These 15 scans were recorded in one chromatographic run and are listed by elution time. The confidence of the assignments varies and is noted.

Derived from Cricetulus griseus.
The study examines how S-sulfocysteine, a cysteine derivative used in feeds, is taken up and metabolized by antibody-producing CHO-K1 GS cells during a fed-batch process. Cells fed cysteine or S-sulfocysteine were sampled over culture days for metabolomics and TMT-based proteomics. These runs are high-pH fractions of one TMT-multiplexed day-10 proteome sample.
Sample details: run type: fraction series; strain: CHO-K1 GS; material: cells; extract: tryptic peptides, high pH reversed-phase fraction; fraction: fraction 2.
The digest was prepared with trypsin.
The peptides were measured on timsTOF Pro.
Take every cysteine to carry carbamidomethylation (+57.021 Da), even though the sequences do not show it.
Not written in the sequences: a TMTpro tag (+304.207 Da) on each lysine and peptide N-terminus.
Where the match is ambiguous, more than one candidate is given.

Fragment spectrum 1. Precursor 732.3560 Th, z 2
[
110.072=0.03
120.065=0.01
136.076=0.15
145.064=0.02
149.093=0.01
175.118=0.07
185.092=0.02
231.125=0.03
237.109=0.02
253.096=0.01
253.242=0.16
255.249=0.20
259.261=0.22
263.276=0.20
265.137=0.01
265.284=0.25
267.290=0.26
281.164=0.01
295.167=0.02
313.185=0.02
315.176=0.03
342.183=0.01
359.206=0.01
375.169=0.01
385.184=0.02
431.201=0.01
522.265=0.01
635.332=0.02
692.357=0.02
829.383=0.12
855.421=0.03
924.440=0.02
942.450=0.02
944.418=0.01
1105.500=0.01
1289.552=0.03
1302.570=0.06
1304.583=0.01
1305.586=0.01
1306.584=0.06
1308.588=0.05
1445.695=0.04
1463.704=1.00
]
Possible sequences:
#1 SQDGYSYPSR [0.90]
Precursor error: -2.6 ppm; Bonds covered: 7 of 9; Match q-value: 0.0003; Protein's organism: Cricetulus griseus; Observed mass: 1462.697 Da
Assignments:
mz,ion
1463.704,prec
136.076,immonium Y
829.383,y7
175.118,y1
855.421,b5
942.450,b6
924.440,b6-H2O
635.332,b3
692.357,b4
342.183,y3-NH3
359.206,y3
522.265,y4
1105.500,b7
944.418,y8

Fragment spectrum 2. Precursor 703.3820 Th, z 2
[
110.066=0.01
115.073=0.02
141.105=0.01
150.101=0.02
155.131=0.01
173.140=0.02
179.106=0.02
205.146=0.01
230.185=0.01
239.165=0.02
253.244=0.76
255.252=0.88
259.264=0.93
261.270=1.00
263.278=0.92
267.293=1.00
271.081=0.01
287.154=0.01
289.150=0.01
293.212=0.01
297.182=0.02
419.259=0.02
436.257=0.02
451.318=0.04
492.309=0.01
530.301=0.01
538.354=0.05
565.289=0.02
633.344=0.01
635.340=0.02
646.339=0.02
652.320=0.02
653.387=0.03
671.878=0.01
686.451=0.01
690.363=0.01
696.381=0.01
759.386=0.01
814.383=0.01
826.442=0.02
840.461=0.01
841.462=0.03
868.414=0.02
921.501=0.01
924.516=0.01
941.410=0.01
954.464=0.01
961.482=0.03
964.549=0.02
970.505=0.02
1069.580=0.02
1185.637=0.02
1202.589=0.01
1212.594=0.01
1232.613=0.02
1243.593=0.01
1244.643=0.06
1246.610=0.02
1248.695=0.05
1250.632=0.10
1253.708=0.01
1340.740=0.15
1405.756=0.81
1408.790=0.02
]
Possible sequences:
#1 MESTDSK [0.90]
Precursor error: +5.6 ppm; Bonds covered: 6 of 6; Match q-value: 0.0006; Observed mass: 1404.749 Da
Assignments:
mz,ion
1405.756,prec
538.354,y2
451.318,y1
653.387,y3
841.462,y5
652.320,b3
970.505,y6
565.289,b2
868.414,b5
436.257,b1

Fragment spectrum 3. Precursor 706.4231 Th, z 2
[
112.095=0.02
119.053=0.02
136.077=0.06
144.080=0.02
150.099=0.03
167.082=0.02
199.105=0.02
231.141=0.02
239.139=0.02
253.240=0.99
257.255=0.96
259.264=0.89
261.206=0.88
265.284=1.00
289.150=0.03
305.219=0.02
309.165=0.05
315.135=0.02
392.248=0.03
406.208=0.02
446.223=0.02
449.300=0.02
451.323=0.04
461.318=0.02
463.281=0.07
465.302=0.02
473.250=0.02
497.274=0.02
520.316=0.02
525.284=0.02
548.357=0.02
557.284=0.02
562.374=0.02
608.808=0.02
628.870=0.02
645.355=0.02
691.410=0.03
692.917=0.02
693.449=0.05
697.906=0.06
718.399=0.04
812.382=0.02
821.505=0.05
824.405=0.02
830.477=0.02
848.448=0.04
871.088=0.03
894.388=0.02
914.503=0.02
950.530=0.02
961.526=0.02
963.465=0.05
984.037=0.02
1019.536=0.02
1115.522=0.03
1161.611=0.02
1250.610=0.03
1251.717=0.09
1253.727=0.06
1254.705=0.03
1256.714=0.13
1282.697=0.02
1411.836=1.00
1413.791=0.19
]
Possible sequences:
#1 SAQQELK [0.90]
Precursor error: -0.8 ppm; Bonds covered: 6 of 6; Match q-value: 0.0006; Observed mass: 1410.832 Da
Assignments:
mz,ion
1411.836,prec
463.281,b2
697.906,prec-NH3 2+
693.449,y3
821.505,y4
848.448,b5
451.323,y1
392.248,b1
961.526,b6

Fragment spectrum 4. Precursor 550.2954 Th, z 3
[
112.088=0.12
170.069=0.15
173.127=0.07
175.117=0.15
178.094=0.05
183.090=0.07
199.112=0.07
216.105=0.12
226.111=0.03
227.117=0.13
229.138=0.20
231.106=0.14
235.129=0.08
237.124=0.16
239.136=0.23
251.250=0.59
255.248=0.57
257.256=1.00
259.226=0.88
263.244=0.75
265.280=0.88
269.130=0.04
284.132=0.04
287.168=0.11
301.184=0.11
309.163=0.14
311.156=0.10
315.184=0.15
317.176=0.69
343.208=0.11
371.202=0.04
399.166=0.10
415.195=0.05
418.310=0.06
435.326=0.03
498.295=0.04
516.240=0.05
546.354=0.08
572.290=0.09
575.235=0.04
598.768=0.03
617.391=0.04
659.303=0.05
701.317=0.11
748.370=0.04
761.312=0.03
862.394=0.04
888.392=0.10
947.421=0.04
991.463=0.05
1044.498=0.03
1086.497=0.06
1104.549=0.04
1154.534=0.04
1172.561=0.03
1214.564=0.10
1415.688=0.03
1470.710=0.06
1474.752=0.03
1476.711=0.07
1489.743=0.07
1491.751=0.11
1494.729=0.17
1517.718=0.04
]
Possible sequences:
#1 LQAQWEREER [0.90]
Precursor error: -0.6 ppm; Bonds covered: 3 of 9; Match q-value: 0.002; Observed mass: 1647.864 Da
Assignments:
mz,ion
175.117,y1
112.088,immonium R-NH3
701.317,y5-NH3
1214.564,y9-NH3
572.290,y4-NH3
546.354,b2
1086.497,y8-NH3
415.195,y3-H2O
617.391,b3
1474.752,b9

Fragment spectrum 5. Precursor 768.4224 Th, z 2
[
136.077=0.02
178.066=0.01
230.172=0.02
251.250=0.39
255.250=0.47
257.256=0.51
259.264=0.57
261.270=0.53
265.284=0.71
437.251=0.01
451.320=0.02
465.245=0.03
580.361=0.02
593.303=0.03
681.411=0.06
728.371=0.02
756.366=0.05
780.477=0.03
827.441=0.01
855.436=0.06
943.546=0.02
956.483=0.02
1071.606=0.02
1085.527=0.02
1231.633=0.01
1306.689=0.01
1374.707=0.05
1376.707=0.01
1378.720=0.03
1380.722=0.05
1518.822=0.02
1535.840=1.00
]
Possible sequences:
#1 CQYVTEK [0.90]
Precursor error: -0.5 ppm; Bonds covered: 6 of 6; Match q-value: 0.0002; Observed mass: 1534.830 Da
Assignments:
mz,ion
1535.840,prec
855.436,b4
681.411,y3
756.366,b3
780.477,y4
593.303,b2
465.245,b1
943.546,y5
1085.527,b6
451.320,y1
1071.606,y6
956.483,b5
580.361,y2
728.371,a3
136.077,immonium Y
827.441,a4
437.251,a1

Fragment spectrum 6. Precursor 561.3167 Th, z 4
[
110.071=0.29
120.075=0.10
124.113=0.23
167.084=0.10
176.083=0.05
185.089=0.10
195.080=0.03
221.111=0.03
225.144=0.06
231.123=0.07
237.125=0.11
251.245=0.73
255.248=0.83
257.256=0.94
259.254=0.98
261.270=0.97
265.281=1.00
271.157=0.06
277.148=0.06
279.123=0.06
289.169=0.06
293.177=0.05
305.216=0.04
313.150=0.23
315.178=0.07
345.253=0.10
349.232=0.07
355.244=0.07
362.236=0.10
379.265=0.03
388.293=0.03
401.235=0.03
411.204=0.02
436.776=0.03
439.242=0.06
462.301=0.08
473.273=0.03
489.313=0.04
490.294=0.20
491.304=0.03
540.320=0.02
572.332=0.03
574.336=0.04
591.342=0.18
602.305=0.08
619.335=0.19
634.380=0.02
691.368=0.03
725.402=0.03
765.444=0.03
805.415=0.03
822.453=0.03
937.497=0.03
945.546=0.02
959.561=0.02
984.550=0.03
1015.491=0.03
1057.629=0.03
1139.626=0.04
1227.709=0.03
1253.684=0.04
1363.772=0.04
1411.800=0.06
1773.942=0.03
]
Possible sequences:
#1 GQEPDPSLLEQHKR [0.90]
Precursor error: +0.6 ppm; Bonds covered: 5 of 13; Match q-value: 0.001; Observed mass: 2241.238 Da
Assignments:
mz,ion
110.071,immonium H
490.294,b2
619.335,b3
591.342,a3
362.236,b1
602.305,b3-NH3
462.301,a2
305.216,cleaved tag
473.273,b2-NH3
984.550,y5-NH3
1015.491,b7
436.776,y4 2+

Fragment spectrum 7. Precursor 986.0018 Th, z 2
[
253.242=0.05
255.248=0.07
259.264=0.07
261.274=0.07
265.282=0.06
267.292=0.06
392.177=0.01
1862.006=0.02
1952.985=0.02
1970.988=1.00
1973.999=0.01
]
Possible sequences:
#1 SSPVPLQEGPGPEGCR [0.60]
Observed mass: 1969.989 Da
Assignments:
mz,ion
1970.988,prec
392.177,y3

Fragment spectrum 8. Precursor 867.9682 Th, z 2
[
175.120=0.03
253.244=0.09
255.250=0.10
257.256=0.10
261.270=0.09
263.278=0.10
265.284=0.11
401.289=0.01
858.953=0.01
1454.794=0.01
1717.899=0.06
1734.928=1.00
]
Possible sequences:
#1 NQSVGDTNVDLIR [0.60]
Observed mass: 1733.922 Da
Assignments:
mz,ion
1734.928,prec
175.120,y1
858.953,prec-H2O 2+
401.289,y3

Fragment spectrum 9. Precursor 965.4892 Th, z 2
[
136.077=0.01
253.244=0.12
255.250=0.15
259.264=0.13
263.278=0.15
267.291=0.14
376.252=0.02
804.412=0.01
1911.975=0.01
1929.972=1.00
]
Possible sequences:
#1 APDTDGYYYEK [0.60]
Observed mass: 1928.964 Da
Assignments:
mz,ion
1929.972,prec
376.252,b1
136.077,immonium Y
804.412,b5

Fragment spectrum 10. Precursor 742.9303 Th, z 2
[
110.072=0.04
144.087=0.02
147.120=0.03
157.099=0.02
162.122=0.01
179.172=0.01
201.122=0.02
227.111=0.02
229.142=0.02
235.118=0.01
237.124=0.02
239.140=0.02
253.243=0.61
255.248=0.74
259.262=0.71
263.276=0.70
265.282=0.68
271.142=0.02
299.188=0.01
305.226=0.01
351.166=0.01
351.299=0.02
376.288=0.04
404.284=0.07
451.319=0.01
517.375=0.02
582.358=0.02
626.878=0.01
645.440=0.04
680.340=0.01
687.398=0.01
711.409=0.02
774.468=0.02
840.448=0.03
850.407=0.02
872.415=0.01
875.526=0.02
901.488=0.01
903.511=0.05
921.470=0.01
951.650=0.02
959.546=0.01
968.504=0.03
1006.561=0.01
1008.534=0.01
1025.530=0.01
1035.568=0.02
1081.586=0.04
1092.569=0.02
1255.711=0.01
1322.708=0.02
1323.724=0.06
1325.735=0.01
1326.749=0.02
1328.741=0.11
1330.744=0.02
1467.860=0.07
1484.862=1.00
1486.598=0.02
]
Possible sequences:
#1 VLQEEMK [0.90]
Precursor error: -7.1 ppm; Bonds covered: 6 of 6; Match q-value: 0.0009; Observed mass: 1483.846 Da
Assignments:
mz,ion
1484.862,prec
404.284,b1
903.511,b5
1081.586,y6
376.288,a1
968.504,y5
840.448,y4
582.358,y2
711.409,y3
517.375,b2
774.468,b4
451.319,y1

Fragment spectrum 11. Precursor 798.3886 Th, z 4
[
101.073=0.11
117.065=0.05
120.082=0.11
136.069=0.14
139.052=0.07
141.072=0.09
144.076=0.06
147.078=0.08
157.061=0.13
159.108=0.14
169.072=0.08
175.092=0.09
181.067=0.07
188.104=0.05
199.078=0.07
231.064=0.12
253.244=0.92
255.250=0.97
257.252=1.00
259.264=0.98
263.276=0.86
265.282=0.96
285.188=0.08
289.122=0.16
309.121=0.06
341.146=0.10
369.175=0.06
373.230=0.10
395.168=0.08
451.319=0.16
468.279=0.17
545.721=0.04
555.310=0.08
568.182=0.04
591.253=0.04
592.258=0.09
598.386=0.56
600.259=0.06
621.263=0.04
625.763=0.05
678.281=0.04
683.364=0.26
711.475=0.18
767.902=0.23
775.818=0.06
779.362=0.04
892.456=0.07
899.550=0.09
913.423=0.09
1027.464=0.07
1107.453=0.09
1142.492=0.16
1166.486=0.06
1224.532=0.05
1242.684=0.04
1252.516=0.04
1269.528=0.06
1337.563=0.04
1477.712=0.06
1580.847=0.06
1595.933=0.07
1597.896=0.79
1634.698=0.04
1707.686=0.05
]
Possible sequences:
#1 YSQDDNDGSSSSGASSVAGSQSTLFK [0.90]
Precursor error: +1.8 ppm; Bonds covered: 11 of 25; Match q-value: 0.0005; Protein's organism: Cricetulus griseus; Observed mass: 3189.525 Da
Assignments:
mz,ion
598.386,y2
683.364,b3
711.475,y3
468.279,b1
451.319,y1
1142.492,b7
120.082,immonium F
913.423,b5
899.550,y5
555.310,b2
1027.464,b6
1269.528,b9-NH3
1242.684,y9

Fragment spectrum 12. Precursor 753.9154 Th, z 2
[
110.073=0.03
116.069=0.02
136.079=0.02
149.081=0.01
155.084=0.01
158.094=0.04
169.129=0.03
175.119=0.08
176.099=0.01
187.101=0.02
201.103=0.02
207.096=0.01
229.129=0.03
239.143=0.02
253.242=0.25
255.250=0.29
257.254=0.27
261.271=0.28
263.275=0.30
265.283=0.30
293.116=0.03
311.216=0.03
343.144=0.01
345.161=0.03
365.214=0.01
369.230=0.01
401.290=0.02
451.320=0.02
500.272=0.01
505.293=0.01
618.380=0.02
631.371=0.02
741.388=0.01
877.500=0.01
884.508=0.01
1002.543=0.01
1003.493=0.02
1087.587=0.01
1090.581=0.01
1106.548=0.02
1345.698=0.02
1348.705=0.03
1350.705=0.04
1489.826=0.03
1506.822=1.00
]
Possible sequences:
#1 AELMQGGDLLR [0.90]
Precursor error: -2.3 ppm; Bonds covered: 4 of 10; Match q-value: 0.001; Protein's organism: Cricetulus griseus; Observed mass: 1505.816 Da
Assignments:
mz,ion
1506.822,prec
175.119,y1
158.094,y1-NH3
401.290,y3
618.380,b3
1106.548,b8
505.293,b2
1002.543,y9
741.388,y7-NH3

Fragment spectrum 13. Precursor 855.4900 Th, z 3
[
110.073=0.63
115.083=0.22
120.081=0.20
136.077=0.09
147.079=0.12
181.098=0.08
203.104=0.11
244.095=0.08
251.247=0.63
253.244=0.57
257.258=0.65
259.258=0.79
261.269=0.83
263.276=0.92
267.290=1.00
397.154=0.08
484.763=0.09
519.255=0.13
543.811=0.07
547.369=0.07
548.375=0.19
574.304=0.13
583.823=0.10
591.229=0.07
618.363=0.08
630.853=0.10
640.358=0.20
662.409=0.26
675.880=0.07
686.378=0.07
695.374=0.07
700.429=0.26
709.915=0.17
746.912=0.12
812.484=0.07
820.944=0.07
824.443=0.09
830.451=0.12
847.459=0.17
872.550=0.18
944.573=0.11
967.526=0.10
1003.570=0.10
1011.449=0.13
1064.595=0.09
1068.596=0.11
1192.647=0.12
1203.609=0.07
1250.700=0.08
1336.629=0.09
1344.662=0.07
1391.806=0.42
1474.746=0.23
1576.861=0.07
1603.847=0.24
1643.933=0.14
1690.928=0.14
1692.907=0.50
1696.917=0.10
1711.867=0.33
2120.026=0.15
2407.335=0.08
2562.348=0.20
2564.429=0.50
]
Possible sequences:
#1 VAPEEHPTLLTEAPLNPK [0.90]
Precursor error: -1.0 ppm; Bonds covered: 8 of 17; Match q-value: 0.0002; Observed mass: 2563.448 Da
Assignments:
mz,ion
110.073,immonium H
1692.907,b13
1391.806,b10
700.429,y10 2+
662.409,y3
1603.847,b12-H2O
548.375,y2
872.550,y5
574.304,b8-H2O 2+
746.912,b11 2+
830.451,b5
630.853,b9-H2O 2+
967.526,b6

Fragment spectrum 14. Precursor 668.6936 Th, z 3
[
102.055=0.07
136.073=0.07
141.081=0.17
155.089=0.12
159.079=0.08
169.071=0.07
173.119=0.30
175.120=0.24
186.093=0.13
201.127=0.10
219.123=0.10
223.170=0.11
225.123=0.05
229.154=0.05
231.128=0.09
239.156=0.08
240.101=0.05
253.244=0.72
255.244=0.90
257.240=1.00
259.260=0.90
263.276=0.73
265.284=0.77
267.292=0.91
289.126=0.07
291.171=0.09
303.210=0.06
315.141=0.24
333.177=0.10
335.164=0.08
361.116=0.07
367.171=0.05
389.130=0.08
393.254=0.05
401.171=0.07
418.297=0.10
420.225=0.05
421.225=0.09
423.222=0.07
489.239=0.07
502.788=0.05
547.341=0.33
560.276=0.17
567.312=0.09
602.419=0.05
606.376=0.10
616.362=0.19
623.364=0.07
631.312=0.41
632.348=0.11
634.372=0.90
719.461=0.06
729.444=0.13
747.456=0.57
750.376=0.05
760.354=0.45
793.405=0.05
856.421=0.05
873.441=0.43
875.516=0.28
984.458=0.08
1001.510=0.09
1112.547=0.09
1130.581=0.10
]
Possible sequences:
#1 LESLQQQLEAANEAR [0.99]
Precursor error: -0.9 ppm; Bonds covered: 12 of 14; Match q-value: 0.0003; Observed mass: 2003.059 Da
Assignments:
mz,ion
634.372,b3
747.456,b4
760.354,y7
873.441,y8
631.312,y6
547.341,b2
875.516,b5
175.120,y1
616.362,b3-H2O
560.276,y5
729.444,b4-H2O
418.297,b1
606.376,a3
1001.510,y9
1112.547,y10-NH3
984.458,y9-NH3
489.239,y4
102.055,immonium E
719.461,a4
856.421,y8-NH3

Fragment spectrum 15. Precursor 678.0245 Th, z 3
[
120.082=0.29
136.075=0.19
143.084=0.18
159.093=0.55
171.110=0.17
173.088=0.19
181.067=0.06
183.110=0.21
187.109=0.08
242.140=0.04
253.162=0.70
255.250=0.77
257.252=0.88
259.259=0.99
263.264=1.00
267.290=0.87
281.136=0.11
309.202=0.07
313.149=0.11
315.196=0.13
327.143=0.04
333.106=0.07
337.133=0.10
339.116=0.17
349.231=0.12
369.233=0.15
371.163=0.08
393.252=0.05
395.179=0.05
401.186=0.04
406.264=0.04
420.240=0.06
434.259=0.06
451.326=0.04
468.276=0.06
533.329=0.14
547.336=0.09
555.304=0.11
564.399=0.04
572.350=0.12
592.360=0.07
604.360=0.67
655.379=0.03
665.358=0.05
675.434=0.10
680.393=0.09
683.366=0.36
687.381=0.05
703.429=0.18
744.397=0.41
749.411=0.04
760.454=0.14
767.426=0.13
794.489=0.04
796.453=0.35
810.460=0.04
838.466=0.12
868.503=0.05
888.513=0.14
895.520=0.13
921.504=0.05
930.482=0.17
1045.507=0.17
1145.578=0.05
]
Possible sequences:
#1 ELGVGQVDWGDNLGLR [0.90]
Precursor error: -9.5 ppm; Bonds covered: 11 of 15; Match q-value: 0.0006; Observed mass: 2031.052 Da
Assignments:
mz,ion
604.360,b3
159.093,immonium W
744.397,y7
703.429,b4
930.482,y8
1045.507,y9
760.454,b5
888.513,b6
572.350,y5
675.434,a4
547.336,b2
434.259,b1
687.381,y6
406.264,a1